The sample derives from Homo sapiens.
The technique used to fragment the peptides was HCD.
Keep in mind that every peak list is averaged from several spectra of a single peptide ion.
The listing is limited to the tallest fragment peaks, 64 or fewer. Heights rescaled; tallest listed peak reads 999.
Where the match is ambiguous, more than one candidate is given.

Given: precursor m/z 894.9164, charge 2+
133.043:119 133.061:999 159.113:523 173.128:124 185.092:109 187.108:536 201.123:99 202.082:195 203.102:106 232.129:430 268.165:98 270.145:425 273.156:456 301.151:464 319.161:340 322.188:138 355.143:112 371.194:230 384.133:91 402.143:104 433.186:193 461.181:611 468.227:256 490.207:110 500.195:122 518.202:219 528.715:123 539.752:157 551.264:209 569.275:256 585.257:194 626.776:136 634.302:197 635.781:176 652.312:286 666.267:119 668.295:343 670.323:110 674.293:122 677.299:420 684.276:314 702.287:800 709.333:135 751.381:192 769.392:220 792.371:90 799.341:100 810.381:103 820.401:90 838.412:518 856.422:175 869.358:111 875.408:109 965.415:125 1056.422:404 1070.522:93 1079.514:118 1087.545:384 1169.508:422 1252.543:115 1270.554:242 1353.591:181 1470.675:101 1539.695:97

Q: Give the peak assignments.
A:
m/z 133.061: y1 +N
m/z 232.129: y2 +V
m/z 319.161: y3 +S
m/z 1087.545: y10
m/z 202.082: b3 +SGG
m/z 301.151: b4 +V
m/z 461.181: b5 +C[Carbamidomethyl]
m/z 518.202: b6 +G
m/z 702.287: b8 +PS
m/z 799.341: b9 +P
m/z 1056.422: b11 +PC[Carbamidomethyl]
m/z 1169.508: b12 +I
m/z 1270.554: b13 +T
m/z 1470.675: b15 +TV
m/z 1070.522: y10-NH3
m/z 500.195: b6-H2O
m/z 684.276: b8-H2O
m/z 1252.543: b13-H2O
m/z 1353.591: b14-H2O
m/z 1539.695: b16-H2O
m/z 273.156: a4
m/z 433.186: a5
m/z 490.207: a6
m/z 674.293: a8
m/z 159.113: int. VS-CO
m/z 173.128: int. TV-CO
m/z 185.092: int. PS
m/z 187.108: int. VS
m/z 201.123: int. TV
m/z 203.102: int. TT
m/z 355.143: int. PPC[Carbamidomethyl]
m/z 402.143: int. C[Carbamidomethyl]GPS
m/z 468.227: int. PPC[Carbamidomethyl]I
m/z 569.275: int. PPC[Carbamidomethyl]IT
m/z 652.312: int. PSPPC[Carbamidomethyl]I
m/z 670.323: int. PPC[Carbamidomethyl]ITT
m/z 133.043: immonium C(cam)

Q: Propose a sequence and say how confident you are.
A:
#1 SGGVC[Carbamidomethyl]GPSPPC[Carbamidomethyl]ITTVSVN [99%]